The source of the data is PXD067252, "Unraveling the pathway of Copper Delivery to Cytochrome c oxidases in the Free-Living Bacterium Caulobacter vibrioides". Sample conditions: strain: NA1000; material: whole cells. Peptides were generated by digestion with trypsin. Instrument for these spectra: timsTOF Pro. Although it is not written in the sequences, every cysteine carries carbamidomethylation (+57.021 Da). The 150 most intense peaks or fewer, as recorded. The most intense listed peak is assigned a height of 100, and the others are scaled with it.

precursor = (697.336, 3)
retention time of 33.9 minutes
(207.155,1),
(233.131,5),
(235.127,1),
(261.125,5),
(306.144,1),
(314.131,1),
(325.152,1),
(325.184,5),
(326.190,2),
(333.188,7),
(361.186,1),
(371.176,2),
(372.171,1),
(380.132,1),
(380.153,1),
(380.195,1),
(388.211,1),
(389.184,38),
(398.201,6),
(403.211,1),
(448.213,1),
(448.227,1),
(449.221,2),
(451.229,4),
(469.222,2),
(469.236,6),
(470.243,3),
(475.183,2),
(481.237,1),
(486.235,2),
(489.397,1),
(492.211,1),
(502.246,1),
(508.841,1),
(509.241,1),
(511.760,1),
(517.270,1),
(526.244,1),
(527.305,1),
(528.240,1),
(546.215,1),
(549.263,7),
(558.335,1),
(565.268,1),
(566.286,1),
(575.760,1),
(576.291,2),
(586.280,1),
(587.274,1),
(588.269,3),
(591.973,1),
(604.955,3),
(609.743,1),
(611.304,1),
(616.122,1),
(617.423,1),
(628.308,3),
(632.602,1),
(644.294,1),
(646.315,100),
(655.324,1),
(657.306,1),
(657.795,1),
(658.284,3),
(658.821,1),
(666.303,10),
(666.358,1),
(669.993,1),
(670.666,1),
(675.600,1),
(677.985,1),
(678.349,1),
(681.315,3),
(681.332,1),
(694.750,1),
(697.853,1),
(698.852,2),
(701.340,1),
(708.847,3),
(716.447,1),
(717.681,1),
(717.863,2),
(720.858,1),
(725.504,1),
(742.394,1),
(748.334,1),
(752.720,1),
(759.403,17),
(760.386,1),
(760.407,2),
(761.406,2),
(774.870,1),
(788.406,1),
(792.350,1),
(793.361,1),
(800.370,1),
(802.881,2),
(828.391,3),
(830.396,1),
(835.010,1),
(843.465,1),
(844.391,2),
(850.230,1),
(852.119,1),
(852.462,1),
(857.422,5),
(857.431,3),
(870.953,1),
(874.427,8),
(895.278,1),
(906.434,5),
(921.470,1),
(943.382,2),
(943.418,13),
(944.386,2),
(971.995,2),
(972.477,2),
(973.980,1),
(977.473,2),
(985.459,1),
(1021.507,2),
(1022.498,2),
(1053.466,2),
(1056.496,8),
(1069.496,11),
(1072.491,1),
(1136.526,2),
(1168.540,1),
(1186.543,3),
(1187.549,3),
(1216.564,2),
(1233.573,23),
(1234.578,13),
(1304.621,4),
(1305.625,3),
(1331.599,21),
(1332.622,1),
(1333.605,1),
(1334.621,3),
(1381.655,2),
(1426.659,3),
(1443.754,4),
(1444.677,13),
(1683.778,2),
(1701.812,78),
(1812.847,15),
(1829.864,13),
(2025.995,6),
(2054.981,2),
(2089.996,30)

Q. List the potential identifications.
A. M[Oxidation]LQPGDKAPDFDLPTDTGR
Confidence in the match: confident
Other candidates: none

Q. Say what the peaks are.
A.
333.188 → y3 +TGR
448.213 → y4 +D
549.263 → y5 +T
646.315 → y6 +P
759.403 → y7 +L
874.427 → y8 +D
1021.507 → y9 +F
1136.526 → y10 +D
1233.573 → y11 +P
1304.621 → y12 +A
802.881 → y15(2+) +GDK
1701.812 → y16 +P
1829.864 → y17 +Q
971.995 → y18(2+) +L
261.125 → b2 +M[Oxidation]L
389.184 → b3 +Q
486.235 → b4 +P
658.284 → b6 +GD
857.422 → b8 +KA
1069.496 → b10 +PD
1216.564 → b11 +F
1331.599 → b12 +D
666.303 → b12(2+)
1444.677 → b13 +L
628.308 → y6-H2O
502.246 → y9-H2O(2+)
644.294 → y12-NH3(2+)
1683.778 → y16-H2O
1812.847 → y17-NH3
906.434 → y17-H2O(2+)
325.184 → b3-CH4SO
371.176 → b3-H2O
469.222 → b9-NH3(2+)
526.244 → b10-H2O(2+)
657.306 → b12-H2O(2+)
657.795 → b12-NH3(2+)
1426.659 → b13-H2O
233.131 → a2
361.186 → a3
2089.996 → parent
398.201 → int PGDK
475.183 → int PDFD
588.269 → int PDFDL
326.190 → b3-CH4SO 13C
760.407 → y7 13C
761.406 → y7 13C2
1234.578 → y11 13C
1305.625 → y12 13C

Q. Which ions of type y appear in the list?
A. y3, y4, y5, y6, y7, y8, y9, y10, y11, y12, y15, y16, y17 and y18.

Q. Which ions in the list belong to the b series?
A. b2, b3, b4, b6, b8, b10, b11, b12 and b13.

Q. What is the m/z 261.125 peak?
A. Peak m/z 261.125 -> b2: the first 2 residues (ML), charge 1+.

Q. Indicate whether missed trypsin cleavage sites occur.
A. 1; cleavage was missed after K7.